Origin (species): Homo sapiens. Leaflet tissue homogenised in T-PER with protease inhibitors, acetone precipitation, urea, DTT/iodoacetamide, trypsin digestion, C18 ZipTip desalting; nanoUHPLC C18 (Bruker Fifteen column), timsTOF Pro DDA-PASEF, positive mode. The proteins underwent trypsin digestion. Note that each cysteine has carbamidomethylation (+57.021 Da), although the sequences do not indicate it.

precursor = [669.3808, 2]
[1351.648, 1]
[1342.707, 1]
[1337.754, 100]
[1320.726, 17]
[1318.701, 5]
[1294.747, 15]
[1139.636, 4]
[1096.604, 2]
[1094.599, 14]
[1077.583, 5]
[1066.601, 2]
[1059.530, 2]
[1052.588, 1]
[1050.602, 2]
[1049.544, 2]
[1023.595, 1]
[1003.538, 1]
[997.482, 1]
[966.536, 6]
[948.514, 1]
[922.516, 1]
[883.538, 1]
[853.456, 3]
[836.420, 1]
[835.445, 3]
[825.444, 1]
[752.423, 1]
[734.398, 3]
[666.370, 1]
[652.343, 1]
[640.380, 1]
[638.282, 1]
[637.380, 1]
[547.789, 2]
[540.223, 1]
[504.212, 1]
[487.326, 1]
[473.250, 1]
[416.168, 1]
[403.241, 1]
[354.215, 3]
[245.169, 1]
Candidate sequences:
1. [Carbamyl]-RPASPISTIQPK - very weak, 25%
Neutral mass: 1336.747 Da
Peaks accounted for: y8 (883.538), b8 (853.456), b9 (966.536), b10 (1094.599), y3-H2O (354.215), y10-H2O (1023.595), b7-H2O (734.398), b8-H2O (835.445), b8-NH3 (836.420), b9-H2O (948.514), b10-NH3 (1077.583), a10 (1066.601), parent (1337.754)